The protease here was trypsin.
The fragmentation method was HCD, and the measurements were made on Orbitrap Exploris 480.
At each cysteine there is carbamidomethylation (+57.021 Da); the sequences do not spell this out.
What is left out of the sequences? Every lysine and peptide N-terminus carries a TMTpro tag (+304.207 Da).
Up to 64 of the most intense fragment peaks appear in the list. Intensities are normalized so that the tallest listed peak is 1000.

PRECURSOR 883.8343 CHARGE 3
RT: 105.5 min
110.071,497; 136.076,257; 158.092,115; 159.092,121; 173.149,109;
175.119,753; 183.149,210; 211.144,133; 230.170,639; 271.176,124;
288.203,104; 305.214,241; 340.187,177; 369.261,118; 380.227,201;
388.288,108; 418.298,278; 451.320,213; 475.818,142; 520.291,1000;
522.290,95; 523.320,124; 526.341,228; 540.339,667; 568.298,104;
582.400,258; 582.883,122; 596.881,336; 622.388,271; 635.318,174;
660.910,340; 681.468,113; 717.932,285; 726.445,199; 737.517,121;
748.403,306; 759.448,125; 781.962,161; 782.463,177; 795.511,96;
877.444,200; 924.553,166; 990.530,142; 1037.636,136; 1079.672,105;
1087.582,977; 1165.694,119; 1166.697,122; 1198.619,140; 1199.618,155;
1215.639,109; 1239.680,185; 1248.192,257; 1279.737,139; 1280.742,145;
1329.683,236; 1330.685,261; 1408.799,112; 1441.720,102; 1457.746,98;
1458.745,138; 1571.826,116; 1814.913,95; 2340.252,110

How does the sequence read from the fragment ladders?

Precursor (3+) at m/z 883.8343: neutral mass 2648.481 Da.

y series, C-terminal end first, starting from the mass of water plus a proton (19.018):
y1 175.119: +156.101 = R
y2 288.203: +113.084 = L/I
y4 520.291: +232.088 = a gap that fits M + T (order open)
y5 635.318: +115.027 = D
y6 748.403: +113.085 = L/I
y7 877.444: +129.041 = E
y8 990.530: +113.086 = L/I
y9 1087.582: +97.052 = P
y10 1215.639: +128.057 = Q
y11 1329.683: +114.044 = N
y12 1457.746: +128.063 = Q
The gap from the last y ion to the whole peptide (MH+) is 1191.74, which corresponds to an unresolved gap

b series, N-terminal end first, starting from the mass of a proton (1.007):
b1 737.517: +736.510 = K(+304.21) with the terminal +304.21
b? 1079.672: +342.155 = an unresolved gap

From b 1079.672, y 1457.746 and the neutral mass: 113.08 = L/I

That gives K{342.155}LQNQPLELD{232.088}LR; these steps do not settle the rest. L stands for leucine or isoleucine, which have the same mass.

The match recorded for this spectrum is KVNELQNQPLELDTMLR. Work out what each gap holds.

342.155 Da is VNE, whose residues add up to 342.154.
232.088 Da is TM, whose residues add up to 232.088.
Whole peptide: calculated 2648.482 Da, measured 2648.481.

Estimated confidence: firm, 99%
Fragment matches: 520.291 (y4), 1087.582 (y9), 175.119 (y1), 540.339 (b4^2+), 660.910 (b6^2+), 596.881 (b5^2+), 748.403 (y6), 717.932 (b7^2+), 1330.685 (y11 iso1), 305.214 (whole tag), 1329.683 (y11), 183.149 (int. PL-CO), 877.444 (y7), 340.187 (int. PLE), 782.463 (b8^2+ iso1), 635.318 (y5), 781.962 (b8^2+), 1199.618 (y10-NH3 iso1), 475.818 (b3^2+), 990.530 (y8), 1198.619 (y10-NH3), 1458.745 (y12 iso1), 211.144 (int. PL), 271.176 (y2-NH3), 737.517 (b1), 369.261 (b1^2+), 158.092 (y1-NH3), 1215.639 (y10), 1079.672 (b4), 568.298 (int. PLELD), 288.203 (y2), 1457.746 (y12)